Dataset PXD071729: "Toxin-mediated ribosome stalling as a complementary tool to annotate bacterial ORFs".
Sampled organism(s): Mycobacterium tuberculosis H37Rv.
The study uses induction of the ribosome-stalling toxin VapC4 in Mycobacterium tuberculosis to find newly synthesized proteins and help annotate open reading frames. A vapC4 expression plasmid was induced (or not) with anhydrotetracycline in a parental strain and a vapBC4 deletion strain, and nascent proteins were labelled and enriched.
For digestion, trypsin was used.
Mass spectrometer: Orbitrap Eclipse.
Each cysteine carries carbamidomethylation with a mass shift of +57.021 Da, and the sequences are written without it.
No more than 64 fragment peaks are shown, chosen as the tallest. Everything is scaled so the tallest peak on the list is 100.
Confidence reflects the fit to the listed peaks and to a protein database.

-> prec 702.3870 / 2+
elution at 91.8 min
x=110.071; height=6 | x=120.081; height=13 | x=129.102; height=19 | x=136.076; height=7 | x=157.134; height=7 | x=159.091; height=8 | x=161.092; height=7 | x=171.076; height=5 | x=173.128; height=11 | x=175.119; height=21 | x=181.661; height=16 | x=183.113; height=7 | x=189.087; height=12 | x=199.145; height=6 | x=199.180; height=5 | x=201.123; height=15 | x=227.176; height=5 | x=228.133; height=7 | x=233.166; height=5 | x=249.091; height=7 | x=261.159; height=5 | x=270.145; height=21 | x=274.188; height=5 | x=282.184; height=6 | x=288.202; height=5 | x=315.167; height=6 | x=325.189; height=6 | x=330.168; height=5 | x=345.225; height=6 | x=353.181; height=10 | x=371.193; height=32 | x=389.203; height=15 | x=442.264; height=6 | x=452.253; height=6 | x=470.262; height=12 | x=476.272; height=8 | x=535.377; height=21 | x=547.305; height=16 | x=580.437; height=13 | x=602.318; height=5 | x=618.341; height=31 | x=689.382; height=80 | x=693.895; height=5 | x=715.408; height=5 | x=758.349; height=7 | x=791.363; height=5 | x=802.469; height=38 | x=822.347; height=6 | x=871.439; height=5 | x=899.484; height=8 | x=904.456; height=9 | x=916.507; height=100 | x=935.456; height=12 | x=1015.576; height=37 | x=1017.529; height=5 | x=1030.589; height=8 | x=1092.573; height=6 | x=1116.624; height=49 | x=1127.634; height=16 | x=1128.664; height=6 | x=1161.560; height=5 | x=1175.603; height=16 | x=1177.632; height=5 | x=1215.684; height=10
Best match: STVTVNLAAAMAVR
Chance of being right: 99%
Formula: C59H106N18O19S
Calculated mass: 1402.7602 Da
Share of listed intensity explained: 65%
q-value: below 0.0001
Protein match: Iron-sulfur cluster carrier protein (mrp, P9WJN7)
Taxon: Mycobacterium tuberculosis
Peak annotations:
161.092 a2
171.076 b2-H2O
173.128 internal TV-CO
175.119 y1
183.113 internal TV-H2O
189.087 b2
201.123 internal TV
228.133 internal NL
270.145 b3-H2O
274.188 y2
315.167 internal TVN
345.225 y3
371.193 b4-H2O
389.203 b4
470.262 b5-H2O
476.272 y4
547.305 y5
602.318 b6
618.341 y6
689.382 y7
715.408 b7
802.469 y8
899.484 y9-NH3
916.507 y9
1015.576 y10
1116.624 y11
1215.684 y12